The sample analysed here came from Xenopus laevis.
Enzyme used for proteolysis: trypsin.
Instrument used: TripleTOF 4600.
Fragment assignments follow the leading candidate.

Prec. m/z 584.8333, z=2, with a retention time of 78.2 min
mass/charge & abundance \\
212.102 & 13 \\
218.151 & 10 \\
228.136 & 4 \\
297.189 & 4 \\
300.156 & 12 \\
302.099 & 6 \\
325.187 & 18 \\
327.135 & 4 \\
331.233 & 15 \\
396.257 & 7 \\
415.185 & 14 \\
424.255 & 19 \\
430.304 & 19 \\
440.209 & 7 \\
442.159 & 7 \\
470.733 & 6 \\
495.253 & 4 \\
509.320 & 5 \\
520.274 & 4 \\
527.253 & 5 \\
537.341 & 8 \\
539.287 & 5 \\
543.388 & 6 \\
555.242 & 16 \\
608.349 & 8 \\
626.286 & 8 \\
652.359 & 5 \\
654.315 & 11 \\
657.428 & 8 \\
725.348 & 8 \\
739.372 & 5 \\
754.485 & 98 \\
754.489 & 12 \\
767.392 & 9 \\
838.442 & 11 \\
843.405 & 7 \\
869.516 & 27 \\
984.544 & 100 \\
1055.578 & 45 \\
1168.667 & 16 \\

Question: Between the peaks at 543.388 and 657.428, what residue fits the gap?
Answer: A residue mass of 114.043, that of asparagine (N), matches the observed gap of 114.040.

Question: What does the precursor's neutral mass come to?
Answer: First m/z − 1.00728, then × 2: 1167.652 Da.

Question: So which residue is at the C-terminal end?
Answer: That is lysine (K).

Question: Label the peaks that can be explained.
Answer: 218.151 y2, 331.233 y3, 430.304 y4, 543.388 y5, 657.428 y6, 754.485 y7, 869.516 y8, 984.544 y9, 1055.578 y10, 300.156 b3, 415.185 b4, 626.286 b6, 739.372 b7, 838.442 b8, 1168.667 prec, 212.102 int. PN, 228.136 int. NI, 302.099 int. ADD, 325.187 int. PNI, 424.255 int. PNIV, 442.159 int. DDPN, 537.341 int. PNIVI

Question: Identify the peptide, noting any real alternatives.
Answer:
* LADDPNIVIAK (secure)

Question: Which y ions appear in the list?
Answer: y2, y3, y4, y5, y6, y7, y8, y9 and y10.

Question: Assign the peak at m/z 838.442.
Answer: For m/z 838.442, the assignment is b8: the first 8 residues (LADDPNIV), charge 1+.

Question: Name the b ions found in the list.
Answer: b3, b4, b6, b7 and b8.

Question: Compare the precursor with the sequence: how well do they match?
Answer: The computed m/z is 584.8322; the error is therefore +1.8 ppm.